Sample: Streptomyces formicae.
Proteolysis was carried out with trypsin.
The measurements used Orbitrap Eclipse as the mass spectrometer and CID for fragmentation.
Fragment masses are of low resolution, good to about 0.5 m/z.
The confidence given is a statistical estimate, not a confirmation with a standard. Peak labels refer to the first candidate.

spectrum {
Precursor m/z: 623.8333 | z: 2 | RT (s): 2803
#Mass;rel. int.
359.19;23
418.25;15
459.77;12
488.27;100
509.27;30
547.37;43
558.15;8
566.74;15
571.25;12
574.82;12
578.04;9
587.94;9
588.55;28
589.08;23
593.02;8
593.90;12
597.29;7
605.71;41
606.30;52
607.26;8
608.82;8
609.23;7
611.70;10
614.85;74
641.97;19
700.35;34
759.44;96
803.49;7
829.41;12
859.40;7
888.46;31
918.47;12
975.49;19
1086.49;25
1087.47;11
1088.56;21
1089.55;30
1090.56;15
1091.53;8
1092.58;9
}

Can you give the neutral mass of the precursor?
Taking the proton mass 1.00728 off the m/z and then multiplying by 2 gives 1245.652 Da.

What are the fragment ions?
  359.19 y3 +SPR
  488.27 y4 +E
  700.35 y6 +PD
  829.41 y7 +E
  418.25 b1 +[TMTpro]-L
  547.37 b2 +E
  759.44 b4 +PD
  888.46 b5 +E
  975.49 b6 +S
  614.85 p-H2O++

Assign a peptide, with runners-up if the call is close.
[TMTpro]-LEPDESPR
Certainty: 99%
Not ruled out: none